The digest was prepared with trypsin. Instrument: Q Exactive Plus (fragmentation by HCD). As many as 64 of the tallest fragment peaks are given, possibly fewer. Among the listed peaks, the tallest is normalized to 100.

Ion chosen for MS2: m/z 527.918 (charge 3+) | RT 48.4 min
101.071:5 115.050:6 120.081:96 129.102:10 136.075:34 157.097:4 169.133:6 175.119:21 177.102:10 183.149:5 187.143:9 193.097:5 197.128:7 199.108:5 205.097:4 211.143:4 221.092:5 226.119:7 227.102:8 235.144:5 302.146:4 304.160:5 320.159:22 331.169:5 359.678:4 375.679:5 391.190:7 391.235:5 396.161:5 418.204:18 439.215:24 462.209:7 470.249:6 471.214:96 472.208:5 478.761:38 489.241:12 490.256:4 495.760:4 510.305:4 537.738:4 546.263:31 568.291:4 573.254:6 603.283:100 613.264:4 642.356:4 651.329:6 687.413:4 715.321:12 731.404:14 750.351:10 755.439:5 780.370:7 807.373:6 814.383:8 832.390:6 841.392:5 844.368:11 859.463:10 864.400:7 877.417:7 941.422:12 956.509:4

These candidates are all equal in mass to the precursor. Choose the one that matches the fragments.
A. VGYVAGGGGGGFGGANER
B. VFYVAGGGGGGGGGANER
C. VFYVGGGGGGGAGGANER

Option A.

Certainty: 99%
Ion assignments: 175.119 is y1+, 304.160 is y2+, 418.204 is y3+, 489.241 is y4+, 546.263 is y5+, 603.283 is y6+, 302.146 is y6++, 750.351 is y7+, 375.679 is y7++, 807.373 is y8+, 864.400 is y9+, 157.097 is b2+, 320.159 is b3+, 832.390 is b11+, 537.738 is y13-H2O++, 573.254 is y14-H2O++, 814.383 is b11-H2O+, 129.102 is a2+, 115.050 is internal GG, 177.102 is internal GF-CO, 193.097 is internal GY-CO, 205.097 is internal GF, 221.092 is internal GY, 120.081 is imm(F), 136.075 is imm(Y)
Probably mixed in: IPEM[+15.9949]MYVR [z=2] - 211.143 is b2+, 568.291 is y4+, 715.321 is y5+, 844.368 is y6+, 941.422 is y7+